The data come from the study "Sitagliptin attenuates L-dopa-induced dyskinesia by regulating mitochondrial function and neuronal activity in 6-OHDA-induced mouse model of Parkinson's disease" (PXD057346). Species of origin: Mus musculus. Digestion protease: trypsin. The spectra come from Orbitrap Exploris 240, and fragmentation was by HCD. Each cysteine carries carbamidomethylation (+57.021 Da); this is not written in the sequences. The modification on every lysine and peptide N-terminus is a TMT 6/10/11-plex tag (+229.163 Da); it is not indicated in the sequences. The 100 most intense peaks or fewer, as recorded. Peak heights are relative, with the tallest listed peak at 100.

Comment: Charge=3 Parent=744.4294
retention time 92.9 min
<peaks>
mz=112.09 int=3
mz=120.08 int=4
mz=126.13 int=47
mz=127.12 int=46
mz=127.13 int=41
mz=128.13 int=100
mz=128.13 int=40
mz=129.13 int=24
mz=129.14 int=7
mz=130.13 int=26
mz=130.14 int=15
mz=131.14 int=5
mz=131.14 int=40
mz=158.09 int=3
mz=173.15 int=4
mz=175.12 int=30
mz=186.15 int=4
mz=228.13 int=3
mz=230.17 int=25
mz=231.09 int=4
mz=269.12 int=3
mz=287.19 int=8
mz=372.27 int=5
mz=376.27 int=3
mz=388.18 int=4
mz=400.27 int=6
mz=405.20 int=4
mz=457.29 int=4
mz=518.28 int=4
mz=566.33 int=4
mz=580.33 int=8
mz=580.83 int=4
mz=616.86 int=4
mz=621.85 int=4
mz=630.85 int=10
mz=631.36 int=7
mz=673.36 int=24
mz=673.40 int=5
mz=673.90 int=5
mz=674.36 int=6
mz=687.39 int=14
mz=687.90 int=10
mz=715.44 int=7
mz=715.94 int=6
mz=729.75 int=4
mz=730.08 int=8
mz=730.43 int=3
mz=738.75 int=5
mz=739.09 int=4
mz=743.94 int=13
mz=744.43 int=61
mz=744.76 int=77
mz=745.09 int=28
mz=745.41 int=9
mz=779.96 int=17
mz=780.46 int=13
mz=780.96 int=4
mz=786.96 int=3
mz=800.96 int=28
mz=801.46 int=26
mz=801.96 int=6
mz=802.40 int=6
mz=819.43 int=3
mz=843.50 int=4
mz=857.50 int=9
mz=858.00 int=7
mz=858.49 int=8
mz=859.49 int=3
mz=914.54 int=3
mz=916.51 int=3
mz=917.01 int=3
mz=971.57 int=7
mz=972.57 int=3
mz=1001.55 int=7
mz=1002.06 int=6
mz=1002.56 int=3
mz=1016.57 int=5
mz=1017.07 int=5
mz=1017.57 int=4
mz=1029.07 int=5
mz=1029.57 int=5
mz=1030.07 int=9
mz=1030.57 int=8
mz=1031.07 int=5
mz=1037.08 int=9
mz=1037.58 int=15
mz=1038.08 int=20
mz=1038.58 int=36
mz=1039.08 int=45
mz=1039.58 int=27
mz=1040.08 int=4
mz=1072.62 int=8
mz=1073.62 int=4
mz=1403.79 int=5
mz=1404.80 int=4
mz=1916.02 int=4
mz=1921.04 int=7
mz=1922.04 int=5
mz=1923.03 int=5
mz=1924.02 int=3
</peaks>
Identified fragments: 175.12 y1 | 405.20 y3 | 518.28 y4 | 971.57 y8 | 1072.62 y9 | 715.44 y10++ | 779.96 y11++ | 916.51 y14++ | 287.19 b1 | 400.27 b2 | 457.29 b3 | 673.36 b5 | 802.40 b6 | 580.33 b7++ | 630.85 b8++ | 687.39 b9++ | 800.96 b11++ | 857.50 b12++ | 158.09 y1-NH3 | 388.18 y3-NH3 | 621.85 b8-H2O++ | 372.27 a2 | 738.75 precursor-NH3+++ | 744.43 precursor+++ | 228.13 IN internal | 231.09 TE internal | 112.09 immonium R-NH3 | 230.17 intact tag | 126.13 reporter ion | 127.12 reporter ion | 127.13 reporter ion | 128.13 reporter ion | 128.13 reporter ion | 129.13 reporter ion | 129.14 reporter ion | 130.13 reporter ion | 130.14 reporter ion | 131.14 reporter ion | 131.14 reporter ion | 580.83 b7++ isotope | 631.36 b8++ isotope | 674.36 b5 isotope | 687.90 b9++ isotope | 715.94 y10++ isotope | 739.09 precursor-NH3+++ isotope | 744.76 precursor+++ isotope | 745.09 precursor+++ 2nd isotope | 780.46 y11++ isotope | 780.96 y11++ 2nd isotope | 801.46 b11++ isotope | 801.96 b11++ 2nd isotope | 858.00 b12++ isotope | 917.01 y14++ isotope | 972.57 y8 isotope | 1073.62 y9 isotope
Call: GLGTDEKTLINILTER
Confidence: almost certain, 99%
Modified residues: only the fixed ones | Monoisotopic mass: 2230.2938 Da | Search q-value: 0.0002 | From protein: Annexin A3 (Anxa3, O35639) | Protein's organism: Mus musculus | Precursor neutral mass: 2230.266 Da